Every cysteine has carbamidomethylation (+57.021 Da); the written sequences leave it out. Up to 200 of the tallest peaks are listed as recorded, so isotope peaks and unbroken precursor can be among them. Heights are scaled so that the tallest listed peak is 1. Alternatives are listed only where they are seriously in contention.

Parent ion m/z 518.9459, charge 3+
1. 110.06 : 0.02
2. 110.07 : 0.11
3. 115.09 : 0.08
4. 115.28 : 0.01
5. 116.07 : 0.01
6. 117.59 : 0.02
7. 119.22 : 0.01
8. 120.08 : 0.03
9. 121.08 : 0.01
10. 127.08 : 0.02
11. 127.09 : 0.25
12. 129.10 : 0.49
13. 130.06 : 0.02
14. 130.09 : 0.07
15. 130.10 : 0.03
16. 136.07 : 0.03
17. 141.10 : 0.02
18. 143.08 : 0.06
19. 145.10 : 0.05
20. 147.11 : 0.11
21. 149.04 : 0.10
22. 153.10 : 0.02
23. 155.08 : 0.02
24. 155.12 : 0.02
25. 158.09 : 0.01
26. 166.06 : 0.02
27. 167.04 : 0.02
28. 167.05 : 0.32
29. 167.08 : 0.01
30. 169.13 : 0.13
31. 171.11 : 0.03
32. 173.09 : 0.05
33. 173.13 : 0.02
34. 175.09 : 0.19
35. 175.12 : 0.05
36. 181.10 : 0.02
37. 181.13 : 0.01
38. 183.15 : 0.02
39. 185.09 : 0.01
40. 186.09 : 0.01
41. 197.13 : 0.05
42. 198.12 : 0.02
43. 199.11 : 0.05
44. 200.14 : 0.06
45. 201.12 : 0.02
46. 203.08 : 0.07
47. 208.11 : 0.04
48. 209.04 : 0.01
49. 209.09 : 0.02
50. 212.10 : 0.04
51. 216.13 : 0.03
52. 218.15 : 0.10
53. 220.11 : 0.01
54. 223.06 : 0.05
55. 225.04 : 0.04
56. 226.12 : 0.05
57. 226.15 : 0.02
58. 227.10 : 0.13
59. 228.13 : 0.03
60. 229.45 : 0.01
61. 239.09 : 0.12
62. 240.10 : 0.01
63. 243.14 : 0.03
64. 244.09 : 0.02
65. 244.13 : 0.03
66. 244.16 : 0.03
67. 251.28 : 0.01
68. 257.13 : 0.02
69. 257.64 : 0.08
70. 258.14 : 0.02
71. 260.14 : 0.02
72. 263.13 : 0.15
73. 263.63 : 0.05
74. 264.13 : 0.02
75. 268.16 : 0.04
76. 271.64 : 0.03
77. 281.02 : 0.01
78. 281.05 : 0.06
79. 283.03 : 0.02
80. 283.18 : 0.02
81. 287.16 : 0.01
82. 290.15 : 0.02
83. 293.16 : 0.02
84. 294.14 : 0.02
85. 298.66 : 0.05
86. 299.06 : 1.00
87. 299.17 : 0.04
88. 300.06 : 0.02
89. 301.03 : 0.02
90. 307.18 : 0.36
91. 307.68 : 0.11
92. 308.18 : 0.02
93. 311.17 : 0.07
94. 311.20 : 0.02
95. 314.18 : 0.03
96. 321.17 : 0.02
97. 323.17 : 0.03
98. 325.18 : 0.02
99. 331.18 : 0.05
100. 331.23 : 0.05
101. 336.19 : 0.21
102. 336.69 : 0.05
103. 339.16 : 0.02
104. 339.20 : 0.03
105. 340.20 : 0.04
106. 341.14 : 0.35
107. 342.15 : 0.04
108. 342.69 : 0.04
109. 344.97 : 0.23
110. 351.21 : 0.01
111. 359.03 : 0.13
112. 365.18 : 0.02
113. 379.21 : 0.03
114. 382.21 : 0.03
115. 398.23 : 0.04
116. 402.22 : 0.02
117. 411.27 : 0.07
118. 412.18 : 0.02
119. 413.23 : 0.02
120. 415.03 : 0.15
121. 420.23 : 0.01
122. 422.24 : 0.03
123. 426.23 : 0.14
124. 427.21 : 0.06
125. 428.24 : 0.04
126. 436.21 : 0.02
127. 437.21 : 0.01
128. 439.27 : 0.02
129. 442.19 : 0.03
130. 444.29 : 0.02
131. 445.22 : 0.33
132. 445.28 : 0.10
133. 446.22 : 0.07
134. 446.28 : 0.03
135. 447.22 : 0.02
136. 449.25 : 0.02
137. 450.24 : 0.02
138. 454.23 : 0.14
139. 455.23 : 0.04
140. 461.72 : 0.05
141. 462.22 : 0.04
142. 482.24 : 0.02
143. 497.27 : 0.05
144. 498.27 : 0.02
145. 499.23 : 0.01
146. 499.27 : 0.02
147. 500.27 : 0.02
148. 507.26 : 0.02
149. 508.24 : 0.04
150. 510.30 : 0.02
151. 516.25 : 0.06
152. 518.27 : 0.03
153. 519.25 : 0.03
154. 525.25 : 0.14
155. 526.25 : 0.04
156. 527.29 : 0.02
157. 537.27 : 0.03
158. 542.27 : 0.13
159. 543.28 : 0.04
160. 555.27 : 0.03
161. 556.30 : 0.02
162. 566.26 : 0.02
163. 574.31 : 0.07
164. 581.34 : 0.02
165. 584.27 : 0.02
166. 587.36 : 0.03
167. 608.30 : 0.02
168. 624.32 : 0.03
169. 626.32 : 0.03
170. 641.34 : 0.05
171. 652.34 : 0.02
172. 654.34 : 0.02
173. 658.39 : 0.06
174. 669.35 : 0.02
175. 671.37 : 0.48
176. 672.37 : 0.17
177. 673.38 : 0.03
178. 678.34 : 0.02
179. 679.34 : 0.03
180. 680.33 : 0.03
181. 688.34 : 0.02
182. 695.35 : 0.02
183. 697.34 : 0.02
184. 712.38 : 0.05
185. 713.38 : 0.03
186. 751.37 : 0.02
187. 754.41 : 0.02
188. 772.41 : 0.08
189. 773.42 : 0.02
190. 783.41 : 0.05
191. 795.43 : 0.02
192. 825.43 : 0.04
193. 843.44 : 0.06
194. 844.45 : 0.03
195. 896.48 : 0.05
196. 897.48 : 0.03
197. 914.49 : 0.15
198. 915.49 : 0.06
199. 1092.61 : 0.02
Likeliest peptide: AMKNPVAATPENIAK
Estimated confidence: 99%
Mods: none
Elemental formula: C67H115N19O21S
Backbone bonds with an ion: 13 of 14
Organism: Nitrospira moscoviensis
Observed mass: 1553.816 Da
Stretches of unproven order: A1-M2
Peak identities:
147.11 → y1
218.15 → y2
331.23 → y3
445.28 → y4
574.31 → y5
671.37 → y6
336.19 → y6++
772.41 → y7
843.44 → y8
914.49 → y9
203.08 → b2
331.18 → b3
445.22 → b4
542.27 → b5
271.64 → b5++
641.34 → b6
321.17 → b6++
712.38 → b7
783.41 → b8
669.35 → b13++
129.10 → y1-H2O
130.09 → y1-NH3
200.14 → y2-H2O
201.12 → y2-NH3
428.24 → y4-NH3
556.30 → y5-H2O
654.34 → y6-NH3
754.41 → y7-H2O
825.43 → y8-H2O
413.23 → y8-H2O++
896.48 → y9-H2O
1092.61 → y11-H2O
427.21 → b4-H2O
525.25 → b5-NH3
263.13 → b5-NH3++
624.32 → b6-NH3
695.35 → b7-NH3
175.09 → a2
226.12 → AAT-H2O internal
244.13 → AAT internal
268.16 → PVA internal
299.17 → NIA internal
311.17 → NPV internal
339.20 → PVAA internal
340.20 → KNP internal
341.14 → PEN internal
382.21 → NPVA internal
439.27 → KNPV internal
442.19 → TPEN internal
454.23 → PENI internal
130.10 → y1-H2O iso1
263.63 → b5-NH3++ iso1
264.13 → b5-NH3++ iso2
336.69 → y6++ iso1
342.15 → PEN internal iso1
446.22 → b4 iso1
446.28 → y4 iso1
447.22 → b4 iso2
455.23 → PENI internal iso1
526.25 → b5-NH3 iso1
672.37 → y6 iso1
673.38 → y6 iso2
713.38 → b7 iso1
773.42 → y7 iso1
844.45 → y8 iso1
915.49 → y9 iso1

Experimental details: Taxon: Nitrospira moscoviensis. Experimental condition: run type: fraction series; strain: M-1; genome: NZ_CP011801.1; material: cells; medium: NOB mineral salts medium with nitrite; setting: membrane bioreactor, steady state; extract: soluble protein fraction, high pH reversed-phase fractionated; fraction: high pH fraction 4. Enzymatic digestion was performed using trypsin. Source instrument: Q Exactive.